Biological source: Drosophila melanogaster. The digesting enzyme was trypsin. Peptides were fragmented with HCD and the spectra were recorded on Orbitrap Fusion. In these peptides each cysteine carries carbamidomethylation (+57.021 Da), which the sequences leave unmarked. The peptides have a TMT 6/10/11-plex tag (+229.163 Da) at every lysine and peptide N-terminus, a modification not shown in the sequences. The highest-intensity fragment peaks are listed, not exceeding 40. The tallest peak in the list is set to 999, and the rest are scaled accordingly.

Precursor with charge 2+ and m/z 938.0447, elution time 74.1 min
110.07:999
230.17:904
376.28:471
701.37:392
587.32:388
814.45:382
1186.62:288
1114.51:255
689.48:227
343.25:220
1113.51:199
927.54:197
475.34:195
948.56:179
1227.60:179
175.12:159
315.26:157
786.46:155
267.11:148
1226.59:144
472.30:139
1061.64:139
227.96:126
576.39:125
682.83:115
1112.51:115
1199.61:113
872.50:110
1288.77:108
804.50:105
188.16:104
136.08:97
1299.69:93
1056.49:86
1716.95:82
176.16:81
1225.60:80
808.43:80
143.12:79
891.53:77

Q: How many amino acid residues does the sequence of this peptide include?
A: It contains 13 residues.

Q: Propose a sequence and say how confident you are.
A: LEDNLLGSDITVK (99%)

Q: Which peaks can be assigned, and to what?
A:
230.17,tag ion
376.28,y1+
701.37,b4+
587.32,b3+
814.45,b5+
1186.62,b9+
689.48,y4+
343.25,b1+
927.54,b6+
475.34,y2+
948.56,y7+
315.26,a1+
786.46,a5+
472.30,b2+
1061.64,y8+
576.39,y3+
1288.77,y10+
804.50,y5+
1299.69,b10+
891.53,y6+

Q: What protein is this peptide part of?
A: GH11385p (Irc, Q9VEP8), residues 59 to 71.